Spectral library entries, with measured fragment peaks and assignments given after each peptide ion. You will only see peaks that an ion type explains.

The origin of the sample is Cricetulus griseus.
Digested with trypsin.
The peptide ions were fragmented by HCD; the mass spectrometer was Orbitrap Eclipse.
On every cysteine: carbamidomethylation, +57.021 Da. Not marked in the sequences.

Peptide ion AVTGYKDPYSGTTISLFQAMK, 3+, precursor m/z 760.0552
171.11 20 b2
187.14 10 int. TI-CO
201.12 6 int. VT
215.14 4 int. TI
272.16 7 b3
276.13 5 int. FQ
278.15 8 y2
347.17 5 int. FQA
349.19 15 y3
460.22 4 y4-NH3
464.21 4 int. GYKD
464.25 4 a5
477.25 11 y4
492.25 5 b5
611.79 6 b12-H2O++
624.32 33 y5
662.32 21 b13-H2O++
717.36 4 b7-H2O
735.37 20 b7
737.40 22 y6
754.38 4 precursor-NH3+++
824.44 100 y7
832.42 7 b8
937.52 39 y8
995.49 21 b9
1004.00 3 y18++
1038.57 22 y9
1045.52 7 y19-H2O++
1054.52 11 y19++
1082.52 10 b10
1139.54 8 b11
1196.63 8 y11
1222.58 6 b12-H2O
1240.59 7 b12
1265.66 4 y12-H2O
1283.67 9 y12
1323.62 10 b13-H2O
1341.63 5 b13
1543.78 7 y14
P(correct): 0.99